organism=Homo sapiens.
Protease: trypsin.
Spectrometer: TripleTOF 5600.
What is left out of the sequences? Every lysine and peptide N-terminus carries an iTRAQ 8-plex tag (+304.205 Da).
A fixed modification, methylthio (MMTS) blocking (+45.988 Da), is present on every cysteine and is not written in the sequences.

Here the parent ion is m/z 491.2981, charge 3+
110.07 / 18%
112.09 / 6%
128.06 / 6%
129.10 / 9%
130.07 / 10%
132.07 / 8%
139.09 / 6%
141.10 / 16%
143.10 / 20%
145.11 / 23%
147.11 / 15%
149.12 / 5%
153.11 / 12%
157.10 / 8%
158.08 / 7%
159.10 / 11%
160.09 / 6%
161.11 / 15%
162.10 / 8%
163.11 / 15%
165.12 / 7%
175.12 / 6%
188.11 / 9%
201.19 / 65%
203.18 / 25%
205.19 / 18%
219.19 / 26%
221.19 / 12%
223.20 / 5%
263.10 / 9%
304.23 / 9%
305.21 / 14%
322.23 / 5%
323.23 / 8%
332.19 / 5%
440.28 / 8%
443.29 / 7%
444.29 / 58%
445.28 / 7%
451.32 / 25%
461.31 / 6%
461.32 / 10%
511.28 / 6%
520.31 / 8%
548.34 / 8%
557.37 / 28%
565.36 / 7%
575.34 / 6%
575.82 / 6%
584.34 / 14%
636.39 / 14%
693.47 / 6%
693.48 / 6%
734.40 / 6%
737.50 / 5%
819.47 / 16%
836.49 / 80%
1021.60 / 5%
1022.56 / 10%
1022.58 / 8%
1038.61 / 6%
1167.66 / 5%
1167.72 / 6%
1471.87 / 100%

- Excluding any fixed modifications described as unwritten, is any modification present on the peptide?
  The answer is no.

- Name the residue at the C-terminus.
  Lysine, written K.

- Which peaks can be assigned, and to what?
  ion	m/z
Imm-R-NH3	112.09
intact tag	305.21
y1+	451.32
b1+	461.31
b6++	511.28
y2-NH3+	548.34
b2-NH3+	557.37
y2+	565.36
y3+	636.39
a3+	693.47
y4-NH3+	734.40
b4-NH3+	819.47
b4+	836.49
precursor+	1471.87

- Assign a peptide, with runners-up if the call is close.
  1. RLFDANK [0.95]

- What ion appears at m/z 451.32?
  Ion: y1+. m/z: 451.32. Corresponds to the last residue (K), charge 1+.

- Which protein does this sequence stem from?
  Spectrin beta chain, non-erythrocytic 1 (SPTBN1, Q01082), residues 1375 to 1381 (other genes whose proteins hold it: 1).